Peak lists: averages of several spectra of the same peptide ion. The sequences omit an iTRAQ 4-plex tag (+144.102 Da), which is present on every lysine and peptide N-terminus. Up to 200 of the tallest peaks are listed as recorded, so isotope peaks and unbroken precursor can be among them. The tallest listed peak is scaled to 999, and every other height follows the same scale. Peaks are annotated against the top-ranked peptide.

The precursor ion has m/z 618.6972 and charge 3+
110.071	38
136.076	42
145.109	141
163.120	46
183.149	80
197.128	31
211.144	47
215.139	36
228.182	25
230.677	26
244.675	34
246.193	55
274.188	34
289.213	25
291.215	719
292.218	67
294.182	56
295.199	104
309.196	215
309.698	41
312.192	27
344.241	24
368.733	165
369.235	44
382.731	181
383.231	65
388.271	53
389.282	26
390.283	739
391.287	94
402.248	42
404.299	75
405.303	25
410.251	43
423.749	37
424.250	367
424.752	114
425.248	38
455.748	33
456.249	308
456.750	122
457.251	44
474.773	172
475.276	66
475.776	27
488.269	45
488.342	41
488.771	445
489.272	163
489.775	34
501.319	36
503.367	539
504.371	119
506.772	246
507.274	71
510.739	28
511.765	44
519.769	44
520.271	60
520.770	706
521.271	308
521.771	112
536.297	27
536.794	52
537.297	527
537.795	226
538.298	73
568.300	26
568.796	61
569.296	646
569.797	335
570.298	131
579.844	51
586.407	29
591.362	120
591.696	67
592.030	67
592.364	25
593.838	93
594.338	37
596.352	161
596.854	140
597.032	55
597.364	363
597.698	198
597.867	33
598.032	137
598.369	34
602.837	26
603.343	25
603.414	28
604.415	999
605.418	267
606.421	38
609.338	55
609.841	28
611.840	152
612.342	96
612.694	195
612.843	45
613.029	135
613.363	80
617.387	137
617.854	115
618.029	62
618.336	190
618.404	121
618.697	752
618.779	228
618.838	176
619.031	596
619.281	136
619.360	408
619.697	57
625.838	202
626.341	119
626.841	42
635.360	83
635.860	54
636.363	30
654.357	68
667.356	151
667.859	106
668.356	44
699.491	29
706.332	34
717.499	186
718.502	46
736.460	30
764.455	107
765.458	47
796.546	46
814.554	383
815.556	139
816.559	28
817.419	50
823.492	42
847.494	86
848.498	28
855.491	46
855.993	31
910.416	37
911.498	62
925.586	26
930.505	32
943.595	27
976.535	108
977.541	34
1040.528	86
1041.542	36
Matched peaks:
145.109,cleaved tag
183.149,PL-CO internal
197.128,LT-H2O internal
211.144,PL internal
215.139,LT internal
244.675,b2^2
274.188,y1-NH3
291.215,y1
292.218,y1+i
294.182,PLT-H2O internal
309.196,b3^2
309.698,b3^2+i
312.192,PLT internal
382.731,b4^2
383.231,b4^2+i
390.283,y2
391.287,y2+i
402.248,KE internal
456.249,b5^2
456.750,b5^2+i
457.251,b5^2+2i
488.342,b2
503.367,y3
504.371,y3+i
511.765,b6-H2O^2
520.770,b6^2
521.271,b6^2+i
521.771,b6^2+2i
569.296,b7^2
569.797,b7^2+i
570.298,b7^2+2i
586.407,y4-H2O
597.364,p-CH4SO^3
597.698,p-CH4SO^3+i
598.032,p-CH4SO^3+2i
598.369,p-CH4SO^3+3i
604.415,y4
605.418,y4+i
606.421,y4+2i
612.694,p-H2O^3
613.029,p-H2O^3+i
613.363,p-H2O^3+2i
618.697,p^3
619.031,p^3+i
619.360,p^3+2i
619.697,p^3+3i
625.838,b8^2
626.341,b8^2+i
626.841,b8^2+2i
667.356,b9-H2O^2
667.859,b9-H2O^2+i
668.356,b9-H2O^2+2i
699.491,y5-H2O
717.499,y5
718.502,y5+i
736.460,a4
764.455,b4
765.458,b4+i
796.546,y6-H2O
814.554,y6
815.556,y6+i
816.559,y6+2i
847.494,b5-CH4SO
848.498,b5-CH4SO+i
911.498,b5
925.586,y7-H2O
943.595,y7
976.535,b6-CH4SO
977.541,b6-CH4SO+i
1040.528,b6
1041.542,b6+i
Plausible peptides:
  AKEFM(+15.99)EPLTLVK	0.99
Modified residues: oxidation on M5; Order not fixed by the main ion series: A1-K2

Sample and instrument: The sample was taken from Plasmodium falciparum. Fragmented using HCD.